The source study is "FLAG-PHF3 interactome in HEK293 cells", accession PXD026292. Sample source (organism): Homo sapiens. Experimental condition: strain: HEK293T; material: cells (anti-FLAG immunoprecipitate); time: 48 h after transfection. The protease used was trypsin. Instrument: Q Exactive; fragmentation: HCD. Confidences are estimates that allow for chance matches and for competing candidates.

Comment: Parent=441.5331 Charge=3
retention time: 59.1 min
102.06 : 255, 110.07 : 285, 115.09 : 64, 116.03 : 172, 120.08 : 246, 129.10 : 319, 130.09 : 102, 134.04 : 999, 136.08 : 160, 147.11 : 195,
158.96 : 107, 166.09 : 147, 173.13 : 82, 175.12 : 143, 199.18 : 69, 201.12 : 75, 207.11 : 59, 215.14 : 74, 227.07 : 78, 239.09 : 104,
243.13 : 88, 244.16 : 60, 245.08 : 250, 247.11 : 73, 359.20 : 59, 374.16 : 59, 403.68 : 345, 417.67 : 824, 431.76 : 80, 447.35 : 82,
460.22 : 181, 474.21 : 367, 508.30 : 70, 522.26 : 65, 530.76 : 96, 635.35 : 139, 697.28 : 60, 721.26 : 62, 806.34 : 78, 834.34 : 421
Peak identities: imm. E 102.06 | imm. H 110.07 | y1-H2O 116.03 | y1 134.04 | a2 173.13 | b2 201.12 | internal LE-CO 215.14 | internal LE 243.13 | y2-H2O 245.08 | b7 2+ 417.67 | b8 2+ 474.21 | b9 2+ 530.76 | b6 697.28 | a7 806.34 | b7 834.34
Peptide candidates:
1. LSHEDDHILED (0.99)
Precursor mass error: -0.9 ppm; Share of listed intensity explained: 57%; Cleavages seen: 6 of 10; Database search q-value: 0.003; Peptide ends: one end was not made by the enzyme